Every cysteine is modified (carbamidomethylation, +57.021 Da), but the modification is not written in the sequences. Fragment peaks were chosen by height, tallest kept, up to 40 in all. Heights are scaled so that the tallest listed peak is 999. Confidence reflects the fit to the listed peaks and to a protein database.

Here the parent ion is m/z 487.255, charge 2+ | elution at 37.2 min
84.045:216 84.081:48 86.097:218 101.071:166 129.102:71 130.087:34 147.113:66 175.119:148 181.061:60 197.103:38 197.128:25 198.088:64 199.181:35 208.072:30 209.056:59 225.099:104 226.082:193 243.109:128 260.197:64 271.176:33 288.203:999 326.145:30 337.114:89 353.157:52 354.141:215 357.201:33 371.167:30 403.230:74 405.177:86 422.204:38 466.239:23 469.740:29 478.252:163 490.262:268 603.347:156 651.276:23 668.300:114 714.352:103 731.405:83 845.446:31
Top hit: QNQLSDIR 0.99
Modified residues: none | Elemental formula: C39H68N14O15 | Calculated mass: 972.4989 Da | Explained intensity: 78% | Bonds covered: 7 of 7 | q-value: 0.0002 | Measured neutral mass: 972.495 Da | Residues whose order the peaks leave open: none
Fragment matches: 84.045 (imm(Q-NH3)); 86.097 (imm(L/I)); 101.071 (a(1)); 175.119 (y(1)); 225.099 (b(2)-H2O); 226.082 (b(2)-NH3); 243.109 (b(2)); 271.176 (y(2)-NH3); 288.203 (y(2)); 353.157 (b(3)-H2O); 354.141 (b(3)-NH3); 357.201 (y(6)-H2O 2+); 371.167 (b(3)); 403.230 (y(3)); 466.239 (b(4)-H2O); 478.252 (parent-H2O 2+); 490.262 (y(4)); 603.347 (y(5)); 668.300 (b(6)-H2O); 731.405 (y(6)); 845.446 (y(7))

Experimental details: Source organism: Segatella baroniae B14. Sample details: strain: B14; material: cells; medium: M2-B. The proteins underwent trypsin digestion. Acquired on Q Exactive HF with HCD.